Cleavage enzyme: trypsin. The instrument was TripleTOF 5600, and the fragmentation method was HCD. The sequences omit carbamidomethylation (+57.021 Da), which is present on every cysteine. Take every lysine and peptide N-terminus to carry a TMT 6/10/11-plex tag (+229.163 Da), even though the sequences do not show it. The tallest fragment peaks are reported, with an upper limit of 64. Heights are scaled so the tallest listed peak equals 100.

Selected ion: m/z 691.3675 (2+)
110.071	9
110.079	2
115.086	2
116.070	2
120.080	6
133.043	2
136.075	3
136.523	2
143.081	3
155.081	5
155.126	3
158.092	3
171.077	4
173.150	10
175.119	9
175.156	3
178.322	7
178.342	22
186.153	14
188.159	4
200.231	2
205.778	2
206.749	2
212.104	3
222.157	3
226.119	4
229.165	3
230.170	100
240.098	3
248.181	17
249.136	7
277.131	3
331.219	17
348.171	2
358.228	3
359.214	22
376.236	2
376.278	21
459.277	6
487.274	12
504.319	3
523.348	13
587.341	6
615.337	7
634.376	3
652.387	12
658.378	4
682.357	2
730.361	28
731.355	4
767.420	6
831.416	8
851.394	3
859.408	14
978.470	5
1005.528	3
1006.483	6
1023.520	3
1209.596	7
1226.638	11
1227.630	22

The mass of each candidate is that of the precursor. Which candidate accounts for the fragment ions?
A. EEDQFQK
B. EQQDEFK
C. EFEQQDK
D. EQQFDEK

(B)

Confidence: probable
Peak identities: {"y1": 376.278, "y2": 523.348, "y3": 652.387, "y4": 767.420, "y6": 1023.520, "b1": 359.214, "b2": 487.274, "b3": 615.337, "b4": 730.361, "b5": 859.408, "b6": 1006.483, "y3-H2O": 634.376, "y6-H2O": 1005.528, "a1": 331.219, "a2": 459.277, "a3": 587.341, "F immonium": 120.080, "cleaved tag": 230.170}